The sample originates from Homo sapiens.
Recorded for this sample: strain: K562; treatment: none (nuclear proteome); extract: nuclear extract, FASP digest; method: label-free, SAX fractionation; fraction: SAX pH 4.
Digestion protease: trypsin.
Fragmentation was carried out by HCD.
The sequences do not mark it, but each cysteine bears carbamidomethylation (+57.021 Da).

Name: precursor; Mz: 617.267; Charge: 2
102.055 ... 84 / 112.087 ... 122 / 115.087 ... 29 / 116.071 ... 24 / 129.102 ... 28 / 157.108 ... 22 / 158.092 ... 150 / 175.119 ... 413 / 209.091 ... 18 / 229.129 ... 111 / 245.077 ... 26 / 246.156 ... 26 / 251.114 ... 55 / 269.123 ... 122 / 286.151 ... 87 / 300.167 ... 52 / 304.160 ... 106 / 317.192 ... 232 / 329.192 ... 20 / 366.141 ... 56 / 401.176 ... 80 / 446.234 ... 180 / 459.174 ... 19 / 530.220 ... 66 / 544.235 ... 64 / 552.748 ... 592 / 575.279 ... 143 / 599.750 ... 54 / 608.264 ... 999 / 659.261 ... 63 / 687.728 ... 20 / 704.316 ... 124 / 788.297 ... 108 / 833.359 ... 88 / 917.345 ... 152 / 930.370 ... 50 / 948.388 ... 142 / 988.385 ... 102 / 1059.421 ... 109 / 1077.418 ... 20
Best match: ERDEEEEAAR, probability 0.90
Elemental formula: C47H76N16O23
Cleavages seen: 9 of 9
Protein match: TCF3 fusion partner (TFPT, P0C1Z6)
Precursor neutral mass: 1232.519 Da
Order not fixed by the main ion series: none
Annotated peaks: 102.055 a1+, 112.087 R-NH3 immonium, 157.108 y1-H2O+, 158.092 y1-NH3+, 175.119 y1+, 229.129 y2-NH3+, 245.077 internal-DE, 246.156 y2+, 269.123 b2-NH3+, 286.151 b2+, 300.167 y3-NH3+, 317.192 y3+, 401.176 b3+, 446.234 y4+, 459.174 b7++, 530.220 b4+, 544.235 y9-NH3++, 552.748 y9++, 575.279 y5+, 608.264 parent-H2O++, 659.261 b5+, 704.316 y6+, 788.297 b6+, 833.359 y7+, 917.345 b7+, 930.370 y8-H2O+, 948.388 y8+, 988.385 b8+, 1059.421 b9+